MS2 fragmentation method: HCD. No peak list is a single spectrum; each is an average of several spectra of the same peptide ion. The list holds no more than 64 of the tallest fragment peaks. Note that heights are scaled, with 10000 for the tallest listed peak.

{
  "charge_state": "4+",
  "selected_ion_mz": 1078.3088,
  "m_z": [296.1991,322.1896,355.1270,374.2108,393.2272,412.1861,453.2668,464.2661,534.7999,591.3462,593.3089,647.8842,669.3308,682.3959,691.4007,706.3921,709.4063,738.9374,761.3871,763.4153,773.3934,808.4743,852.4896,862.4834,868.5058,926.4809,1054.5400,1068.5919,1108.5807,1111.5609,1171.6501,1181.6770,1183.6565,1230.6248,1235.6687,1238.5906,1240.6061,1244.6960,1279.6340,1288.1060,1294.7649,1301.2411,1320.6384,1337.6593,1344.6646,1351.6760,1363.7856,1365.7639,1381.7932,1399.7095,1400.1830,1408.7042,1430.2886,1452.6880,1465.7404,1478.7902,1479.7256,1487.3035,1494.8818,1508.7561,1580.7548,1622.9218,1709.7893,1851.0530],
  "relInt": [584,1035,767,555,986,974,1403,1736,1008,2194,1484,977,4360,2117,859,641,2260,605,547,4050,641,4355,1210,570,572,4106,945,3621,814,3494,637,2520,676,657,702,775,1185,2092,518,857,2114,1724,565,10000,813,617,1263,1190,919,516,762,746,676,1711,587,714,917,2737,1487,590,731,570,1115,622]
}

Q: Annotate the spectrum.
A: 322.1896 is y_2 +FR; 393.2272 is y_3 +A; 464.2661 is y_4 +A; 593.3089 is y_5 +E; 706.3921 is y_6 +L; 763.4153 is y_7 +G; 926.4809 is y_8 +Y; 1054.5400 is y_9 +Q; 1111.5609 is y_10 +G; 1240.6061 is y_11 +E; 1337.6593 is y_12 +P; 669.3308 is y_12^2; 1452.6880 is y_13 +D; 1580.7548 is y_14 +Q; 1709.7893 is y_15 +E; 1344.6646 is y_23^2; 1408.7042 is y_24^2 +Q; 1508.7561 is y_26^2 +SI; 709.4063 is b_6; 808.4743 is b_7 +V; 453.2668 is b_8^2 +P; 1068.5919 is b_9 +Y; 534.7999 is b_9^2; 1181.6770 is b_10 +L; 591.3462 is b_10^2; 1294.7649 is b_11 +L; 647.8842 is b_11^2; 1381.7932 is b_12 +S; 691.4007 is b_12^2; 1494.8818 is b_13 +I; 1851.0530 is b_16 +QLD; 1244.6960 is b_21^2; 1301.2411 is b_22^2 +I; 1365.7639 is b_23^2 +E; 1487.3035 is b_25^2 +QD; 1320.6384 is y_12-17; 1400.1830 is y_24-17^2; 1363.7856 is b_12-18; 682.3959 is b_12-18^2; 738.9374 is b_13-18^2; 1478.7902 is b_25-17^2; 374.2108 is internal PYL; 412.1861 is internal PEGQ

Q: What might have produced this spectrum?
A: {"RPQVLDVPYLLSIQLDSFQKFIEQDPEGQYGLEAAFR": "near certain, 99%"}

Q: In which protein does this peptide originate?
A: DNA-directed RNA polymerase subunit beta (rpoB, P0A8V2), residues 18 to 54.

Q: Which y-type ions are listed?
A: y2, y3, y4, y5, y6, y7, y8, y9, y10, y11, y12, y13, y14, y15, y23, y24 and y26.

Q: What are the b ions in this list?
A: b6, b7, b8, b9, b10, b11, b12, b13, b16, b21, b22, b23 and b25.